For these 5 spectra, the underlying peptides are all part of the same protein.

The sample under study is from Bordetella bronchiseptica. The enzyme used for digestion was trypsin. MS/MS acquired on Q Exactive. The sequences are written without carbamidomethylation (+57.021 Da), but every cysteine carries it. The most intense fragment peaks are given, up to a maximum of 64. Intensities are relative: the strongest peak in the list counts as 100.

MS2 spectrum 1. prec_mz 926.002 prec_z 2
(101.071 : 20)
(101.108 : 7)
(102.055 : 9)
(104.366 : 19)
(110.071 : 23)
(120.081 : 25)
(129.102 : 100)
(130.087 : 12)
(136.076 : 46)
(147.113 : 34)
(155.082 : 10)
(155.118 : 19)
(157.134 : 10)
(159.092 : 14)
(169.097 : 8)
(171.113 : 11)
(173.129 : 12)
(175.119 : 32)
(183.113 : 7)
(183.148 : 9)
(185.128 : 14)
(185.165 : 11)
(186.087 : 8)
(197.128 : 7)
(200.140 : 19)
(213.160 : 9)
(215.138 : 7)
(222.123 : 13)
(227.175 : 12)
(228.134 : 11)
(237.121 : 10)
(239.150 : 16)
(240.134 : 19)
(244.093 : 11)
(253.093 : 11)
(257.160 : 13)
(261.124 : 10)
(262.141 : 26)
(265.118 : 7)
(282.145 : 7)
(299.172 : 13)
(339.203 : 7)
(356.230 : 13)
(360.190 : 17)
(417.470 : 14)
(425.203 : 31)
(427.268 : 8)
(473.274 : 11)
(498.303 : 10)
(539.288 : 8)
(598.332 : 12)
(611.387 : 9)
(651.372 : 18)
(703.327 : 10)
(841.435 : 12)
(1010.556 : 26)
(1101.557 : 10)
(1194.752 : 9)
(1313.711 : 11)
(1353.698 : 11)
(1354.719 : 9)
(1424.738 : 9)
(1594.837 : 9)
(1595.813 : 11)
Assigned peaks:
* 147.11 = y1 +K
* 262.14 = y2 +D
* 425.20 = y3 +Y
* 651.37 = y5 +LI
* 1010.56 = y8 +PYV
* 1353.70 = y11 +LDD
* 1424.74 = y12 +A
* 1594.84 = y14 +VA
* 257.16 = b2 +KQ
* 356.23 = b3 +V
* 427.27 = b4 +A
* 498.30 = b5 +A
* 611.39 = b6 +L
* 841.44 = b8 +DD
* 1101.56 = b10 +PY
* 1313.71 = b12 +VL
* 129.10 = y1-H2O
* 130.09 = y1-NH3
* 239.15 = b2-H2O
* 240.13 = b2-NH3
* 339.20 = b3-NH3
* 101.11 = a1
* 299.17 = QVA internal
* 360.19 = PYV internal
* 473.27 = PYVL internal
* 101.07 = immonium Q
* 136.08 = immonium Y
Possible sequences:
- KQVAALDDPYVLIYDK (confidence 0.99)

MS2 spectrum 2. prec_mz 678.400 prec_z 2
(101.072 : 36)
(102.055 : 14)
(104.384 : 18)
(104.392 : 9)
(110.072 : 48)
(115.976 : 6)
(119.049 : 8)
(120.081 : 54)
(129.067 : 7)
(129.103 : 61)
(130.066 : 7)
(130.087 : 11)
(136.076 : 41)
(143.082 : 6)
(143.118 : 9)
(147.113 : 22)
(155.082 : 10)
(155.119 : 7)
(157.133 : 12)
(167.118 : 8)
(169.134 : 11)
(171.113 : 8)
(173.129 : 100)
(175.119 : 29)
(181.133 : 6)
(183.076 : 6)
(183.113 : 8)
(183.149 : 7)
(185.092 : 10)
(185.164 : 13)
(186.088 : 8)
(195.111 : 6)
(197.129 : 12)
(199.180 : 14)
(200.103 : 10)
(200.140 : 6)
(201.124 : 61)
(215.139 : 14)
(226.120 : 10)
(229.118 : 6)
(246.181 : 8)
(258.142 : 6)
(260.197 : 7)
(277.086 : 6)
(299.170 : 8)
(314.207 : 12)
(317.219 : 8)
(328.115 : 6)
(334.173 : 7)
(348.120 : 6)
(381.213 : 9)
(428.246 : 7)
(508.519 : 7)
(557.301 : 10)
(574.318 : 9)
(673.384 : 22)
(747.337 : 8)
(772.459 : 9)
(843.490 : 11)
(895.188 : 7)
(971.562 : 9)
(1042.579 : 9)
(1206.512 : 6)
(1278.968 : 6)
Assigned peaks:
* 147.11 = y1 +K
* 260.20 = y2 +L
* 317.22 = y3 +G
* 574.32 = y5 +QE
* 673.38 = y6 +V
* 772.46 = y7 +V
* 843.49 = y8 +A
* 971.56 = y9 +Q
* 1042.58 = y10 +A
* 201.12 = b2 +TV
* 314.21 = b3 +L
* 129.10 = y1-H2O
* 130.09 = y1-NH3
* 428.25 = y4-H2O
* 557.30 = y5-NH3
* 183.11 = b2-H2O
* 173.13 = a2
* 299.17 = QAV internal
* 101.07 = immonium Q
* 102.06 = immonium E
Possible sequences:
- TVLAQAVVQEGLK (confidence 0.99)

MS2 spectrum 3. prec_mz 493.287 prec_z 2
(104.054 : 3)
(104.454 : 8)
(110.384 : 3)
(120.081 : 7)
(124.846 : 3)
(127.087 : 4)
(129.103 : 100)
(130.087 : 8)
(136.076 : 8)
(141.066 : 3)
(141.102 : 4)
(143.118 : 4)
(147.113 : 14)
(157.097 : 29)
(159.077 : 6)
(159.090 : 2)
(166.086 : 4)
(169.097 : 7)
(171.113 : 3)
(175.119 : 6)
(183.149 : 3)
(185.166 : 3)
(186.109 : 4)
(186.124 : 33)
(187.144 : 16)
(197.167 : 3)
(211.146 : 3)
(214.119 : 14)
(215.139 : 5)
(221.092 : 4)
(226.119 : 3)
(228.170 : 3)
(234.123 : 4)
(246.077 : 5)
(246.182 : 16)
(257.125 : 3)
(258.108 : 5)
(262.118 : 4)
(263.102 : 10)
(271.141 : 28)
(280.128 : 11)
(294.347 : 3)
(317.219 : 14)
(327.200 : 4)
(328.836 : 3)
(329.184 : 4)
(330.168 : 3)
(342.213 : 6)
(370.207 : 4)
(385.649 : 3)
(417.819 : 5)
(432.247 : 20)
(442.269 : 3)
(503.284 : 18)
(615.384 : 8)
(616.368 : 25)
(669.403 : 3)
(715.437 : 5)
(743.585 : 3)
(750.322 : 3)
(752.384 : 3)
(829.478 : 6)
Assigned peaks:
* 147.11 = y1 +K
* 246.18 = y2 +V
* 317.22 = y3 +A
* 432.25 = y4 +N[Deamidated]
* 503.28 = y5 +A
* 616.37 = y6 +L
* 715.44 = y7 +V
* 829.48 = y8 +N
* 157.10 = b2 +GV
* 271.14 = b3 +N
* 370.21 = b4 +V
* 130.09 = y1-NH3
* 228.17 = y2-H2O
* 129.10 = a2
* 342.21 = a4
* 143.12 = AV-CO internal
* 171.11 = AV internal
* 186.12 = VN-CO internal
* 214.12 = VN internal
* 258.11 = AN[Deamidated]A internal
Possible sequences:
- GVNVLAN[Deamidated]AVK (confidence 0.99)

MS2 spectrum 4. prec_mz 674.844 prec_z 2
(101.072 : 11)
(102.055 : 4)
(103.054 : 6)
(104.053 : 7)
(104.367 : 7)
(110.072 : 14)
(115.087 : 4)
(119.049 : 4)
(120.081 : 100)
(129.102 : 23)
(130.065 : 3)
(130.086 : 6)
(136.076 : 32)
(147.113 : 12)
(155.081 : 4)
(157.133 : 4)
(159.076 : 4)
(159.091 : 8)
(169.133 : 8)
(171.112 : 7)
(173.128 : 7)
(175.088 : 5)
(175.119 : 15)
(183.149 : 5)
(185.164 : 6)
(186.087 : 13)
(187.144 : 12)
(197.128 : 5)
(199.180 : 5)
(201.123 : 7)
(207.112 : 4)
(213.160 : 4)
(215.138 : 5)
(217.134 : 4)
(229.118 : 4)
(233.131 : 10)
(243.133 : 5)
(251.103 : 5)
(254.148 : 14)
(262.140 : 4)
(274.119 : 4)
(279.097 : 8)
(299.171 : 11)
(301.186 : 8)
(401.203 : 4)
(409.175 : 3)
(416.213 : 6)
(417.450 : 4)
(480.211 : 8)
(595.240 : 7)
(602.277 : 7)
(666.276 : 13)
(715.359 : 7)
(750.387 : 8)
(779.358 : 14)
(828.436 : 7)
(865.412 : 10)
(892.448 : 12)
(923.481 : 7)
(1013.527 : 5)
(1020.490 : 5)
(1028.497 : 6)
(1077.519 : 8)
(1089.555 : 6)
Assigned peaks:
* 147.11 = y1 +K
* 262.14 = y2 +D
* 409.18 = y3 +M[Oxidation]
* 480.21 = y4 +A
* 595.24 = y5 +D
* 666.28 = y6 +A
* 779.36 = y7 +I
* 892.45 = y8 +I
* 1020.49 = y9 +Q
* 1077.52 = y10 +G
* 159.08 = b2 +AS
* 129.10 = y1-H2O
* 130.09 = y1-NH3
* 416.21 = y4-CH4SO
* 602.28 = y6-CH4SO
* 715.36 = y7-CH4SO
* 1013.53 = y10-CH4SO
* 254.15 = b3-H2O
* 923.48 = b10-NH3
* 299.17 = IGQ internal
* 101.07 = immonium Q
* 104.05 = immonium M
Possible sequences:
- ASIGQIIADAM[Oxidation]DK (confidence 0.99)

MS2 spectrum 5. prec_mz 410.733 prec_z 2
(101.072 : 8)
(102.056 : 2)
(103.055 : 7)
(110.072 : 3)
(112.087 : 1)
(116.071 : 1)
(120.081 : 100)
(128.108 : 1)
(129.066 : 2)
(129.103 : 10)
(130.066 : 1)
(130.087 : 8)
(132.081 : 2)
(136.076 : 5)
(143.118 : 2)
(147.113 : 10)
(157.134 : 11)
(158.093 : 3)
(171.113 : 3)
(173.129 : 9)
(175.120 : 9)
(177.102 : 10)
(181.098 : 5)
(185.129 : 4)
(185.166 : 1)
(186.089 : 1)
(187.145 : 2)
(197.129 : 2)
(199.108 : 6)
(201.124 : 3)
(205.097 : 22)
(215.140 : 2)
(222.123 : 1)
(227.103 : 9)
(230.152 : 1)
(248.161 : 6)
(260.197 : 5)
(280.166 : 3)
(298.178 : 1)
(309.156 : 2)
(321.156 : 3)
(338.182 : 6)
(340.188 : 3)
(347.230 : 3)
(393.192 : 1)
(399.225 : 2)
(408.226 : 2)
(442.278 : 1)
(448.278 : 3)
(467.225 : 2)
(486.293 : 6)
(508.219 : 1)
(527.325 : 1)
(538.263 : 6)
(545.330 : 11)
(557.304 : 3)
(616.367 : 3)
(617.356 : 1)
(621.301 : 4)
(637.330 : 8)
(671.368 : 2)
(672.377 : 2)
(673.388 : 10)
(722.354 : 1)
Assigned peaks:
* 147.11 = y1 +K
* 248.16 = y2 +T
* 347.23 = y3 +V
* 448.28 = y4 +T
* 545.33 = y5 +P
* 616.37 = y6 +A
* 673.39 = y7 +G
* 205.10 = b2 +FG
* 129.10 = y1-H2O
* 130.09 = y1-NH3
* 230.15 = y2-H2O
* 527.33 = y5-H2O
* 177.10 = a2
* 101.07 = GA-CO internal
* 129.07 = GA internal
* 171.11 = PT-CO internal
* 173.13 = TV-CO internal
* 181.10 = PT-H2O internal
* 199.11 = PT internal
* 201.12 = TV internal
* 280.17 = PTV-H2O internal
* 298.18 = PTV internal
* 399.23 = PTVT internal
* 120.08 = immonium F
Possible sequences:
- FGAPTVTK (confidence 0.99)

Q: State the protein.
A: Chaperonin GroEL (groEL, Q7WNS4).

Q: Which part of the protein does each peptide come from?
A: GVNVLANAVK (19-28), FGAPTVTK (44-51), TVLAQAVVQEGLK (93-105), ASIGQIIADAMDK (156-168), KQVAALDDPYVLIYDK (210-225).

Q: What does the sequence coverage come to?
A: Covered residues: 60/547 (11%).